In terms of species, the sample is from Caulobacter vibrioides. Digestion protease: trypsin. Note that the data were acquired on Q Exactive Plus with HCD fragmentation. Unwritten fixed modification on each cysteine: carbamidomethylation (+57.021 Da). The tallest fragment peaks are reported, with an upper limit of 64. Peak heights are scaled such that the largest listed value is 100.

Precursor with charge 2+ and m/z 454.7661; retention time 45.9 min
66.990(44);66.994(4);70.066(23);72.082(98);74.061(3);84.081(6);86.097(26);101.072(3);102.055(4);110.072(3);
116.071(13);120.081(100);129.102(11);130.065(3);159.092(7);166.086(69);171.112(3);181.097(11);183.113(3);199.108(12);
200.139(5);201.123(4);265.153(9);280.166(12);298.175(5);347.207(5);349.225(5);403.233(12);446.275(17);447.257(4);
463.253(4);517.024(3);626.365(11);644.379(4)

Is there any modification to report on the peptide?
No modifications to list.

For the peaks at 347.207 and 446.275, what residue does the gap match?
gap=99.068; residue=valine (V); residue mass=99.068

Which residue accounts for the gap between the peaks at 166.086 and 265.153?
The residue mass of valine (V) is 99.068, which matches the gap of 99.067.

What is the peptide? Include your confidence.
AKFVPTVF
Confidence in the match: 0.98
Other possibilities: n/a

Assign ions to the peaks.
imm. F: 120.08
imm. V: 72.08
y1: 166.09
imm. P: 70.07
b4: 446.28
int. VPT-H2O: 280.17
int. PT: 199.11
int. PT-H2O: 181.10
b6-H2O: 626.37
y2: 265.15
imm. K-NH3: 84.08
int. VPT: 298.18
b3: 347.21
b2: 200.14
y4: 463.25
b6: 644.38
int. TV: 201.12
int. PT-CO: 171.11
b2-NH3: 183.11
imm. T: 74.06

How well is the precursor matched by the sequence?
The m/z calculates to 454.7656, so the error is +1.0 ppm.

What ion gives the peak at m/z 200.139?
m/z 200.139 is labelled b2, which refers to the first 2 residues (AK), charge 1+.

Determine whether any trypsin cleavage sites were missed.
The missed-cleavage count is 1, with no cut after K2.

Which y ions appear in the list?
y1, y2 and y4.